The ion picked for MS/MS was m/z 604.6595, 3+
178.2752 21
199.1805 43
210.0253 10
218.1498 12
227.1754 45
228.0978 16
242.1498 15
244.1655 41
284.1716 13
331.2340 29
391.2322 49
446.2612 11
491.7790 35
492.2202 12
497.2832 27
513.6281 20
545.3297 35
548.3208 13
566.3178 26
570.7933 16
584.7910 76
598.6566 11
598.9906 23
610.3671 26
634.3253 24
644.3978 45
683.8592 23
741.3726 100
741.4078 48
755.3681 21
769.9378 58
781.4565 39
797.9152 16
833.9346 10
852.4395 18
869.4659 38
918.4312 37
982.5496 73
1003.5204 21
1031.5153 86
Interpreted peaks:
- 218.1498: y2 +AK
- 331.2340: y3 +L
- 446.2612: y4 +D
- 545.3297: y5 +V
- 644.3978: y6 +V
- 781.4565: y7 +H
- 391.2322: y7++
- 769.9378: y13++
- 513.6281: y13+++
- 566.3178: y15+++ +GT
- 755.3681: b7
- 918.4312: b8 +Y
- 1031.5153: b9 +I
- 584.7910: b10++ +H
- 634.3253: b11++ +V
- 683.8592: b12++ +V
- 741.3726: b13++ +D
- 797.9152: b14++ +L
- 1003.5204: a9
- 598.6566: prec-H2O+++
- 598.9906: prec-H2O+++ isotope
Sequences that fit:
#1 DGTPIRDYIHVVDLAK 99%
PTMs: none
Elemental formula: C81H130N22O25
Precursor error: -0.6 ppm
Cleavages seen: 10 of 15
Protein: Bifunctional protein GAL10 (GAL10, P04397)
Location: 241-256

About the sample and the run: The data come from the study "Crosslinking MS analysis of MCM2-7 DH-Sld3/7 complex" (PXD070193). Organism(s): Saccharomyces cerevisiae. Conditions of this sample: run type: fraction series; material: purified MCM2-7 double hexamer-Sld3/Sld7 protein complex; treatment: BS3 crosslinking; dose: 5 mM BS3; extract: tryptic peptides, size exclusion enriched crosslinked peptides; fraction: SEC fraction 10. Enzyme used for proteolysis: trypsin. Instrument = Orbitrap Fusion Lumos.